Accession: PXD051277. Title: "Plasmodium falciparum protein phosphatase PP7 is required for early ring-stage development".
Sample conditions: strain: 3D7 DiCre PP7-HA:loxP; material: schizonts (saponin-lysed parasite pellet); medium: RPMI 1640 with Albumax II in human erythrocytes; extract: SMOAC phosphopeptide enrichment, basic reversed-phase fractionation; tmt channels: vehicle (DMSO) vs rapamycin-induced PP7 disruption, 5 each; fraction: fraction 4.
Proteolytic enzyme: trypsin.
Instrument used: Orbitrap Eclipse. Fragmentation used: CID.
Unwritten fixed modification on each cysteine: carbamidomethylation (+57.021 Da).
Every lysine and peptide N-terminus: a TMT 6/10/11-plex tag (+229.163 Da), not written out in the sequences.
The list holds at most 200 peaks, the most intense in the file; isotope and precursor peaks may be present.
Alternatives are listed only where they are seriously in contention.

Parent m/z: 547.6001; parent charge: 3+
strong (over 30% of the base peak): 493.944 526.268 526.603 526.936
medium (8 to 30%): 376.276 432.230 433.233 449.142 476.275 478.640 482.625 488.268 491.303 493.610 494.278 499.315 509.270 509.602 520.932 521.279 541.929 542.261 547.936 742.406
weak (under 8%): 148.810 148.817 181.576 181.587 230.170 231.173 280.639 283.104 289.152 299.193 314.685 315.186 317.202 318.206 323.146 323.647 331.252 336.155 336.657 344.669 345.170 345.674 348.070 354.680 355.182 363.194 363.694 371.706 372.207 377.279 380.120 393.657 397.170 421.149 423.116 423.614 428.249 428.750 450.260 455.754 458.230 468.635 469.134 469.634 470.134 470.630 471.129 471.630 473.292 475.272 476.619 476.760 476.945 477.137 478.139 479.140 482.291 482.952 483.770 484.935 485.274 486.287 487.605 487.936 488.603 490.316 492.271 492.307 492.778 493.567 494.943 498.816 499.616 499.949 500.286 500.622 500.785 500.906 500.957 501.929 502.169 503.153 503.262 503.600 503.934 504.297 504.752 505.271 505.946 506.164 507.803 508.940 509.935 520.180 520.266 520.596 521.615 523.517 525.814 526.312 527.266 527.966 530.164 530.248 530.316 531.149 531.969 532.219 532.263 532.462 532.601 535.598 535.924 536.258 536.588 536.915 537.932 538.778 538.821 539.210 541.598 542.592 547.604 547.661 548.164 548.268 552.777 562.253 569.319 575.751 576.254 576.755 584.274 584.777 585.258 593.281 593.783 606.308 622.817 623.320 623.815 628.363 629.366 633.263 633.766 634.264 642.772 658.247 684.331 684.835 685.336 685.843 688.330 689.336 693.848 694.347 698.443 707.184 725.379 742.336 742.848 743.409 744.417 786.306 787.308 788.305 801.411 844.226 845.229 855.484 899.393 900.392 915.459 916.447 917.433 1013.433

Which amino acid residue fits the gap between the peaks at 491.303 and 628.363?
Difference 137.060, in line with histidine (H) (residue mass 137.059).

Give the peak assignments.
526.268 -> p-CH4SO+++; 541.929 -> p-NH3+++; 542.261 -> p-NH3+++ iso1; 547.936 -> p+++ iso1; 491.303 -> y2; 376.276 -> y1; 742.406 -> y4; 628.363 -> y3; 547.604 -> p+++; 314.685 -> y3++; 541.598 -> p-H2O+++; 230.170 -> tag ion; 548.268 -> p+++ iso2; 371.706 -> y4++; 786.306 -> b4; 743.409 -> y4 iso1; 315.186 -> y3++ iso1; 623.320 -> y8++ iso1; 372.207 -> y4++ iso1; 492.307 -> y2 iso1; 629.366 -> y3 iso1; 542.592 -> p-NH3+++ iso2; 576.254 -> b7++ iso1; 787.308 -> b4 iso1; 428.249 -> y5++; 622.817 -> y8++; 899.393 -> b5; 688.330 -> b4-H3PO4; 801.411 -> b5-H3PO4; 900.392 -> b5 iso1; 575.751 -> b7++; 397.170 -> b1; 363.194 -> y4-NH3++; 915.459 -> b6-H3PO4; 1013.433 -> b6; 633.263 -> b8++; 377.279 -> y1 iso1; 428.750 -> y5++ iso1; 231.173 -> tag ion iso1; 473.292 -> y2-H2O; 584.274 -> b8-H3PO4++; 658.247 -> b3; 363.694 -> y4-NH3++ iso1; 483.770 -> y6-NH3++; 576.755 -> b7++ iso2; 788.305 -> b4 iso2; 744.417 -> y4 iso2; 855.484 -> y5; 689.336 -> b4-H3PO4 iso1; 725.379 -> y4-NH3

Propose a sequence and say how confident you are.
S(ph)M(ox)NQINHDK [confident]